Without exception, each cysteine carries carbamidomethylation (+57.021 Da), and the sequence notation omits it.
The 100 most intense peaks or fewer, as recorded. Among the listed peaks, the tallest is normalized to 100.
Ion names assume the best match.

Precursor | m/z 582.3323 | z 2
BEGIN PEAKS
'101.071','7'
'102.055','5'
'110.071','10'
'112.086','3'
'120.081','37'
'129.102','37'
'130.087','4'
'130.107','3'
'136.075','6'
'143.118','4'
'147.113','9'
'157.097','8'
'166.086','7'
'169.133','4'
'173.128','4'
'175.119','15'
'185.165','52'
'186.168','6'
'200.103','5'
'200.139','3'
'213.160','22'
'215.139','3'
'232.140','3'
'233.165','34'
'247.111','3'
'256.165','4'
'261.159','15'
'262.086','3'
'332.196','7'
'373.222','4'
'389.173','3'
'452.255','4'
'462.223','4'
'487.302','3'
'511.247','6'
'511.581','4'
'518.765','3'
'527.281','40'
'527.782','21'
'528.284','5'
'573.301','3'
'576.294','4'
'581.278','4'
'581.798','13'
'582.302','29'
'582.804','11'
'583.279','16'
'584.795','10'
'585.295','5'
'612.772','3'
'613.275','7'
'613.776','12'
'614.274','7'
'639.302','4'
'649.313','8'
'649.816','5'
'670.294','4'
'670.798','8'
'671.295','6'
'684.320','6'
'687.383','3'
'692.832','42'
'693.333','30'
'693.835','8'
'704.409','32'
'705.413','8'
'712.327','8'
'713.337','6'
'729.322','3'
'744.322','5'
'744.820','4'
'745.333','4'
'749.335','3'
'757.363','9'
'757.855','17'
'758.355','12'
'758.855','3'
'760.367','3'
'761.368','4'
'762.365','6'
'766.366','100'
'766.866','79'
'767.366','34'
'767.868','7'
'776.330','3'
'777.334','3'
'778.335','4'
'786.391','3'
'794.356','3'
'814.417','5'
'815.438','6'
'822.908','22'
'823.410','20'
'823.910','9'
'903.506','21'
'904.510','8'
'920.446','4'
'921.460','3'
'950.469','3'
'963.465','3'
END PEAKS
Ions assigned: 147.113 = y1+, 704.409 = y6+, 903.506 = y8+, 452.255 = y8++, 261.159 = b2+, 332.196 = b3+, 129.102 = y1-H2O+, 130.087 = y1-NH3+, 687.383 = y6-NH3+, 815.438 = b7-NH3+, 233.165 = a2+, 373.222 = internal PFK, 101.071 = immonium Q, 120.081 = immonium F, 130.107 = y1-H2O+ isotope, 705.413 = y6+ isotope, 904.510 = y8+ isotope
Best hit: FIAQPFKGQK, confident
Modified residues: none | Molecular formula: C56H86N14O13 | Error: +0.1 ppm | Intensity explained: 21% | Bond coverage: 4 of 9 | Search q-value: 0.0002 | Order not shown by the fragments: F1-I2, P5-Q9

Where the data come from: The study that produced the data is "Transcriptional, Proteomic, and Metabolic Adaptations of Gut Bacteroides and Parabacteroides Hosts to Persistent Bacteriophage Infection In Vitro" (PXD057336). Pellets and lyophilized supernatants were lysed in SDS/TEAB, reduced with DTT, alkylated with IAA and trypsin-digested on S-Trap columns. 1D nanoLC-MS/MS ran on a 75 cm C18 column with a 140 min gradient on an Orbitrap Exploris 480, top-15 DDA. The protein sample was treated with trypsin for digestion. Instrument = Orbitrap Exploris 480; fragmentation = HCD.